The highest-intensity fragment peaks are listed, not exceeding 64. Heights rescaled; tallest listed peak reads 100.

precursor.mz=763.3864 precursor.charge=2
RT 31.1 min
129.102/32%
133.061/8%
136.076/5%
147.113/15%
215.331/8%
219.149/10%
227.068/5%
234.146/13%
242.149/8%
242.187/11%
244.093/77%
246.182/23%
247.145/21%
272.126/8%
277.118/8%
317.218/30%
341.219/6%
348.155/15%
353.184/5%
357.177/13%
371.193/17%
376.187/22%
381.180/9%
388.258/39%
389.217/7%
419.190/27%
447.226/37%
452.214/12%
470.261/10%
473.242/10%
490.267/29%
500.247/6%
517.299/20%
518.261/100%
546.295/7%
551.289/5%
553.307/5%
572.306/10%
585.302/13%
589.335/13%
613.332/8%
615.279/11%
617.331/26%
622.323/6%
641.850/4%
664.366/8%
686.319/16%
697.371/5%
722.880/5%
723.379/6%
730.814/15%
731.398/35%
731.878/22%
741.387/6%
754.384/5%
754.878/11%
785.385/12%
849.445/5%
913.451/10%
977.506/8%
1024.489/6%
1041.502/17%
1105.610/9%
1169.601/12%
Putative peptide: DQIKQQVAYAM[+15.9949]SK (confidence 99%)
Modified residues: oxidation on M11; Elemental formula: C65H108N18O22S; Theoretical neutral mass: 1524.7606 Da; Matched intensity: 36%; Backbone bonds with an ion: 11 of 12; From protein: Multifunctional fusion protein (rbcS, D1J7D7); Position in protein: 17-29; Precursor neutral mass: 1524.758 Da; Termini: one end was not made by the enzyme
Peak labels: 129.102: y1-H2O | 136.076: imm(Y) | 147.113: y1 | 227.068: b2-NH3 | 234.146: y2 | 244.093: b2 | 357.177: b3 | 371.193: b6 2+ | 381.180: y3 | 452.214: y4 | 553.307: y10-CH4SO 2+ | 585.302: y10 2+ | 613.332: b5 | 615.279: y5 | 622.323: y6-CH4SO | 641.850: y11 2+ | 686.319: y6 | 723.379: b6-H2O | 741.387: b6 | 754.384: p-H2O 2+ | 754.878: p-NH3 2+ | 785.385: y7 | 849.445: y8-CH4SO | 913.451: y8 | 977.506: y9-CH4SO | 1024.489: y9-NH3 | 1041.502: y9 | 1169.601: y10

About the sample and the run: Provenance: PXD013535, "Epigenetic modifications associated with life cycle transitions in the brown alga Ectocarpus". The sample is from Ectocarpus siliculosus. Sample details: strain: Ec32; material: histones from isolated nuclei; extract: acid-extracted histones, SDS-PAGE gel band, protease digest. The proteins had been digested by trypsin. The measurements used Q Exactive HF-X as the mass spectrometer and HCD for fragmentation.